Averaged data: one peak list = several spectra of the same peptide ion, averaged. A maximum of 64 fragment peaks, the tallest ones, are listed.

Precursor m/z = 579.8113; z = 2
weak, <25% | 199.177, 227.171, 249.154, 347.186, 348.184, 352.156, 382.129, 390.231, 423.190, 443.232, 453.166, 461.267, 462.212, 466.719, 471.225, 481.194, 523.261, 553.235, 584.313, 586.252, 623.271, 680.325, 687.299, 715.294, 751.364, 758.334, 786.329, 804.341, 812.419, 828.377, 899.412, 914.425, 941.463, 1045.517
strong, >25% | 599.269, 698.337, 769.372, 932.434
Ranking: {"IIYAVHDEAK": "confident"}
PTMs: none
Monoisotopic mass: 1157.6081 Da
Bond coverage: 8 of 9
Assigned peaks: 347.186 [y3+], 462.212 [y4+], 599.269 [y5+], 698.337 [y6+], 769.372 [y7+], 932.434 [y8+], 466.719 [y8++], 1045.517 [y9+], 523.261 [y9++], 227.171 [b2+], 390.231 [b3+], 461.267 [b4+], 812.419 [b7+], 941.463 [b8+], 471.225 [b8++], 680.325 [y6-H2O+], 751.364 [y7-H2O+], 914.425 [y8-H2O+], 199.177 [a2+], 348.184 [int. IYA], 352.156 [int. VHD], 382.129 [int. HDE], 423.190 [int. AVHD], 453.166 [int. HDEA], 481.194 [int. VHDE]

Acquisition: Sample: Zea mays. MS/MS fragmentation: CID.